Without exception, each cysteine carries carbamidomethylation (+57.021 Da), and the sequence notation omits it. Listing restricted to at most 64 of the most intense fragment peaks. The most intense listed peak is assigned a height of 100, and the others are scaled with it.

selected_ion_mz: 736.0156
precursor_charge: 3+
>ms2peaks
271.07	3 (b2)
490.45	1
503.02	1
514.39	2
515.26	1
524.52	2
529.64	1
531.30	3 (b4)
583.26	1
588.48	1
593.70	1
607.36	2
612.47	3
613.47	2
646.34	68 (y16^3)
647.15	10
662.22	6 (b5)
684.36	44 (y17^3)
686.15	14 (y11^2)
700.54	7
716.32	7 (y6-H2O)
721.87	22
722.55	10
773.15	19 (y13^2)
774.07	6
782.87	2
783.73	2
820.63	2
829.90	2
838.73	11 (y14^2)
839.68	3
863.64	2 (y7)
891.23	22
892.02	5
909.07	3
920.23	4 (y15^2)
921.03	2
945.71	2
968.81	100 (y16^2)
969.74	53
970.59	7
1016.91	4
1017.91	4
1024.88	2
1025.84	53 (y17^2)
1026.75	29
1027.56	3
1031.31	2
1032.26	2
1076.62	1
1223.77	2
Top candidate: [Carbamyl]-INPYMSSPCHIEMILTEK, probability 0.40
Neutral mass: 2205.025 Da

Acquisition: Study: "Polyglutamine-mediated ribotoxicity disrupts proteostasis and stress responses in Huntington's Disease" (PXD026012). Organisms in this study: Homo sapiens and Mus musculus. Sample conditions: method: CID, ion trap MS/MS peak list (MaxQuant). Peptides were produced with trypsin as the protease. The fragment scans are low resolution (about ±0.5 m/z).